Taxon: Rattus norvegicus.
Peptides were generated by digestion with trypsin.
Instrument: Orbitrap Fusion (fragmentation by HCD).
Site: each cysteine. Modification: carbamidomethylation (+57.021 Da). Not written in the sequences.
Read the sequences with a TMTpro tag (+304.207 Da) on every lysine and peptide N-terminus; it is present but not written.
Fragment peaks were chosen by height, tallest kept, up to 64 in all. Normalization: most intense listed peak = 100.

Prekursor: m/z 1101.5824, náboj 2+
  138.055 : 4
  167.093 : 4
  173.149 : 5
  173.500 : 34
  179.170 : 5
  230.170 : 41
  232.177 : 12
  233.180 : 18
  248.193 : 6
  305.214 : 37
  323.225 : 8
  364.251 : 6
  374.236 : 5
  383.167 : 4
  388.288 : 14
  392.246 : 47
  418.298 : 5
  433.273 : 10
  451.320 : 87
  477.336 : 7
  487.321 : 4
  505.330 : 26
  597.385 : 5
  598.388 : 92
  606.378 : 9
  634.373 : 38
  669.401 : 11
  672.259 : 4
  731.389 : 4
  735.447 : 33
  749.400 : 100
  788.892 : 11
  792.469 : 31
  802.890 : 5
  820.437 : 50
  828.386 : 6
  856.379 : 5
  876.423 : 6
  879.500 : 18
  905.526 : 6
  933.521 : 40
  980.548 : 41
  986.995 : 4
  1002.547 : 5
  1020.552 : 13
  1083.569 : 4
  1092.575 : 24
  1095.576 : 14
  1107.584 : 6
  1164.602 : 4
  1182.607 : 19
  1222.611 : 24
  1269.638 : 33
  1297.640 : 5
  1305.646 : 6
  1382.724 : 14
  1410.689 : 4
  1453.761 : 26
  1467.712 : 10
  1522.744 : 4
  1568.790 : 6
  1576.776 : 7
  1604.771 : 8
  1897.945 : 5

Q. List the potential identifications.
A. SLEDALSSDTSGHFK
Est. probability: 99%

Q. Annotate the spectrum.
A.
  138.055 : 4 unassigned
  167.093 : 4 unassigned
  173.149 : 5 unassigned
  173.500 : 34 unassigned
  179.170 : 5 unassigned
  230.170 : 41 unassigned
  232.177 : 12 unassigned
  233.180 : 18 unassigned
  248.193 : 6 unassigned
  305.214 : 37 whole tag
  323.225 : 8 unassigned
  364.251 : 6 a1
  374.236 : 5 unassigned
  383.167 : 4 int(TSGH)
  388.288 : 14 unassigned
  392.246 : 47 b1
  418.298 : 5 unassigned
  433.273 : 10 unassigned
  451.320 : 87 y1
  477.336 : 7 a2
  487.321 : 4 b2-H2O
  505.330 : 26 b2
  597.385 : 5 unassigned
  598.388 : 92 y2
  606.378 : 9 a3
  634.373 : 38 b3
  669.401 : 11 unassigned
  672.259 : 4 unassigned
  731.389 : 4 b4-H2O
  735.447 : 33 y3
  749.400 : 100 b4
  788.892 : 11 unassigned
  792.469 : 31 y4
  802.890 : 5 b13++
  820.437 : 50 b5
  828.386 : 6 unassigned
  856.379 : 5 unassigned
  876.423 : 6 b14++
  879.500 : 18 y5
  905.526 : 6 a6
  933.521 : 40 b6
  980.548 : 41 y6
  986.995 : 4 unassigned
  1002.547 : 5 b7-H2O
  1020.552 : 13 b7
  1083.569 : 4 unassigned
  1092.575 : 24 parent-H2O++
  1095.576 : 14 y7
  1107.584 : 6 b8
  1164.602 : 4 y8-H2O
  1182.607 : 19 y8
  1222.611 : 24 b9
  1269.638 : 33 y9
  1297.640 : 5 unassigned
  1305.646 : 6 b10-H2O
  1382.724 : 14 y10
  1410.689 : 4 b11
  1453.761 : 26 y11
  1467.712 : 10 b12
  1522.744 : 4 unassigned
  1568.790 : 6 y12
  1576.776 : 7 a13
  1604.771 : 8 b13
  1897.945 : 5 unassigned